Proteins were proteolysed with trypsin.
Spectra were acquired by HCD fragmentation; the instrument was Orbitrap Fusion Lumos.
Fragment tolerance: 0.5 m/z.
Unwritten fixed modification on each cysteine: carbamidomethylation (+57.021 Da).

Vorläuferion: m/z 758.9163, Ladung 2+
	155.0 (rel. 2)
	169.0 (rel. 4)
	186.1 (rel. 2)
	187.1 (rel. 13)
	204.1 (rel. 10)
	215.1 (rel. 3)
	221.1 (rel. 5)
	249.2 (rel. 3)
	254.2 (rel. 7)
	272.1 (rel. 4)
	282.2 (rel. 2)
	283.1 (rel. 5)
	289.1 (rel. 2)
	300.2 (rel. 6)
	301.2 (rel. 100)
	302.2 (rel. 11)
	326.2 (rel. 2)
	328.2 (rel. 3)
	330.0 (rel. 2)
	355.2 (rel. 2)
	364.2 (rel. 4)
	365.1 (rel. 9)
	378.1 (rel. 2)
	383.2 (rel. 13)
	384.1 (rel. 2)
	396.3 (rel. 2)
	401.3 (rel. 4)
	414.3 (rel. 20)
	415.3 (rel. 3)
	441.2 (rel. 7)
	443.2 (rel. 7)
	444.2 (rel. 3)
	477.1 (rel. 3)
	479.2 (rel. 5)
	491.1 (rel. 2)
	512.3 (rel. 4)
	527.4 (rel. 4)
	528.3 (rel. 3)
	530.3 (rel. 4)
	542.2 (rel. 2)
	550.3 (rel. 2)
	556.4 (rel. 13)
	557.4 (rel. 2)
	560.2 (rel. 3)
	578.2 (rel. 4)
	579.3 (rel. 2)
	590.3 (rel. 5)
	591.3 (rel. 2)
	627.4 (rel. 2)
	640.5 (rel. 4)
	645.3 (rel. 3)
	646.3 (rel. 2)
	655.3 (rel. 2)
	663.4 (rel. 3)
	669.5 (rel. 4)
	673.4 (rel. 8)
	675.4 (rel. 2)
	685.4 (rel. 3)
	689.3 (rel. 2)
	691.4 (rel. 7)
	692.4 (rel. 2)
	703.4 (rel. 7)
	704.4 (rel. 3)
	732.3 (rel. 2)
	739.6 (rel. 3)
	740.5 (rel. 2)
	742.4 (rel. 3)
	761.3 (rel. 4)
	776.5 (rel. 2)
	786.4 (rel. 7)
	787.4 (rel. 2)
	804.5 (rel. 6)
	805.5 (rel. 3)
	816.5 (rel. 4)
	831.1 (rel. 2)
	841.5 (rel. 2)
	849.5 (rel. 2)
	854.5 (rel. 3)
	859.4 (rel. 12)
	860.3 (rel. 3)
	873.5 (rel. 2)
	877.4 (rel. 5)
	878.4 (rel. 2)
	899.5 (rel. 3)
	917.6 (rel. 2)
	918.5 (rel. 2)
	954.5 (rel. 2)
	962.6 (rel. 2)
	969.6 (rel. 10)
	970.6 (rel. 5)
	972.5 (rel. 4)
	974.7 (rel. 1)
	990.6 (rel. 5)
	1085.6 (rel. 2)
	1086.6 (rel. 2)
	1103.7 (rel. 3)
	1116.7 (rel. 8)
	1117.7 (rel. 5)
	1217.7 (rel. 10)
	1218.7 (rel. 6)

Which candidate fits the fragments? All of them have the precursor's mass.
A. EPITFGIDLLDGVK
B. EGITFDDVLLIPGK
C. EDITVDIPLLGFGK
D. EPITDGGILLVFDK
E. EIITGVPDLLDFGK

B, which is EGITFDDVLLIPGK.

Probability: 99%
Peak labels:
301.2  y3
414.3  y4
187.1  b2
383.2  b4-H2O
859.4  b8-H2O
204.1  y2
1217.7  y11
969.6  y9
1116.7  y10
1218.7  y11 iso1
300.2  b3
877.4  b8
1117.7  y10 iso1
970.6  y9 iso1
990.6  b9
972.5  b9-H2O
530.3  b5-H2O
401.3  b4
169.0  b2-H2O
527.4  y5
640.5  y6
272.1  a3
415.3  y4 iso1
854.5  y8
860.3  b8-H2O iso1
739.6  y7
663.4  b6
645.3  b6-H2O
1103.7  b10
186.1  y2-H2O
878.4  b8 iso1
384.1  b4-H2O iso1